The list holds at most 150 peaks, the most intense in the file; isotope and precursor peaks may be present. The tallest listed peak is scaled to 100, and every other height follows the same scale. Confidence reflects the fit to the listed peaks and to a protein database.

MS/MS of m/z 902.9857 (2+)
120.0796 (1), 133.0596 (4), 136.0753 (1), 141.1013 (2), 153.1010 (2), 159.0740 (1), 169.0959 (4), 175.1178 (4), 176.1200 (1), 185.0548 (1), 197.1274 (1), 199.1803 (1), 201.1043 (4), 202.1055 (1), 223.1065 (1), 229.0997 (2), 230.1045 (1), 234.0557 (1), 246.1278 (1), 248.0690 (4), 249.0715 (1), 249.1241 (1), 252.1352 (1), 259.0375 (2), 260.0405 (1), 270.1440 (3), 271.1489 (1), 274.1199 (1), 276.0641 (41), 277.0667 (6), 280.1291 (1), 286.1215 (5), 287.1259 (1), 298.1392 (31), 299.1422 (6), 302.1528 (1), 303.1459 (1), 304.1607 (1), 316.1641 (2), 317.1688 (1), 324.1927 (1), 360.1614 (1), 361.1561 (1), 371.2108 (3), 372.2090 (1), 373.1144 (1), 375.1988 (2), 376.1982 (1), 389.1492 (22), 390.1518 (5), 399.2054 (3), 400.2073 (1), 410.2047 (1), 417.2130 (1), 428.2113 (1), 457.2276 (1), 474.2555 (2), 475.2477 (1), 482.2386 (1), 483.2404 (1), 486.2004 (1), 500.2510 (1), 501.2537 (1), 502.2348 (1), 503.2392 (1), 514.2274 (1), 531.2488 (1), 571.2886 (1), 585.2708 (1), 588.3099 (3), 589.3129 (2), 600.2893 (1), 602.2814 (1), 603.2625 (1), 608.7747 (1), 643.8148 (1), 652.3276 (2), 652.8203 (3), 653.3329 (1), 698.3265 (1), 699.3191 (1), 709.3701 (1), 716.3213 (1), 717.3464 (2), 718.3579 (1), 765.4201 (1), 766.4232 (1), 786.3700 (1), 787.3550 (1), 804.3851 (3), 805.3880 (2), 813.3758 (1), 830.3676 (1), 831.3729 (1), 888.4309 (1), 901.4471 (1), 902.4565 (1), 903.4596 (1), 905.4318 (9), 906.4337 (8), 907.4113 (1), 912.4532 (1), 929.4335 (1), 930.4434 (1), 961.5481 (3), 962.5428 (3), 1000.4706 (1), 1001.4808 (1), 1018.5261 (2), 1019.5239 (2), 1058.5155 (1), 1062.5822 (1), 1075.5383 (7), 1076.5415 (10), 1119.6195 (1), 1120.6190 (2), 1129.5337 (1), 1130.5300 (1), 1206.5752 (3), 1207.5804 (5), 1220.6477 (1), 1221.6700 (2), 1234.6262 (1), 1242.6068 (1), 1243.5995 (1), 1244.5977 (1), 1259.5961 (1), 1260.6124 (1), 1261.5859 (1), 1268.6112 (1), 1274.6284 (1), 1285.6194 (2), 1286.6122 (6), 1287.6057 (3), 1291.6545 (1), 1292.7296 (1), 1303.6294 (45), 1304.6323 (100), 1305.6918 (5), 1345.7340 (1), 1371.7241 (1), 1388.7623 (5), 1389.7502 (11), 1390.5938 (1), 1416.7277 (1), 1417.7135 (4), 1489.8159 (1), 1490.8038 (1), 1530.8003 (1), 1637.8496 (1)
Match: PAFTPATGTPVLGGLSYR (toss-up)
Neutral mass: 1803.957 Da
Interpreted peaks: y14 at 1388.7623 | b2 at 169.0959 | y1 at 175.1178 | b4-18 at 399.2054 | y9 at 961.5481 | y9+i at 962.5428 | b3 at 316.1641 | y6 at 652.3276 | y11+i at 1120.6190 | a2 at 141.1013 | b4-18+i at 400.2073 | y11 at 1119.6195 | b4 at 417.2130 | y12 at 1220.6477 | y14-17 at 1371.7241 | immonium F at 120.0796 | b3+i at 317.1688 | y15 at 1489.8159 | y6+i at 653.3329 | y10 at 1062.5822 | y7 at 765.4201 | y1+i at 176.1200 | immonium Y at 136.0753 | y7+i at 766.4232

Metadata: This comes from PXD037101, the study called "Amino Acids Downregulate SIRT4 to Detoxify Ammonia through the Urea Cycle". Sample species: Mus musculus. Sample details: material: liver; extract: carbamyl-lysine peptide immunoenrichment. Proteins were proteolysed with trypsin. The instrument was Orbitrap Fusion Lumos, and the fragmentation method was HCD.